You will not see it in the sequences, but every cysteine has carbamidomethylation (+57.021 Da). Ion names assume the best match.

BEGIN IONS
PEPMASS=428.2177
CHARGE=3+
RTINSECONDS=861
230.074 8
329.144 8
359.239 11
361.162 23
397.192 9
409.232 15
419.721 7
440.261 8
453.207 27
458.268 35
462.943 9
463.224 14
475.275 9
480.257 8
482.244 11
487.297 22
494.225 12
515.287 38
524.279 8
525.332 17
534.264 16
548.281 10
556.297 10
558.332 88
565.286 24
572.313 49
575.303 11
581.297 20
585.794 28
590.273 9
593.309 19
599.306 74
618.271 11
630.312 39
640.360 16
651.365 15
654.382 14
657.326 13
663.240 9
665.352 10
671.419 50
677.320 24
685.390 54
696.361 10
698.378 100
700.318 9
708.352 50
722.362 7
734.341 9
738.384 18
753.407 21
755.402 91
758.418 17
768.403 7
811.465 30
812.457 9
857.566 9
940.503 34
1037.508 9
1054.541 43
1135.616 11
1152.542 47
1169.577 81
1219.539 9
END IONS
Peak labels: 453.207 int. VHES | 581.297 y(5)-H2O | 599.306 y(5) | 698.378 y(6) | 811.465 y(7) | 940.503 y(8) | 1037.508 b(9) | 1054.541 y(9) | 1152.542 y(10)-NH3 | 1169.577 y(10)
Top candidate: LDNEIVHESVK
Posterior probability: 0.90
Molecular formula: C55H91N15O20
Mass error: -19.6 ppm
Share of listed intensity explained: 30%
Bonds covered: 7 of 10
Stretches of unproven order: H7-S9, V10-K11

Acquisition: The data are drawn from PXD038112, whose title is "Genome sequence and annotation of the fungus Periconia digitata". Sample origin: Periconia digitata. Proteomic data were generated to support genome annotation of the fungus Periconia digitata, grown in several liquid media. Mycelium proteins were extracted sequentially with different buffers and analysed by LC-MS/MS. Sample conditions: strain: Y3 (CNCM I-4278); material: mycelium. Proteins were cut into peptides with trypsin. Source instrument: timsTOF Pro.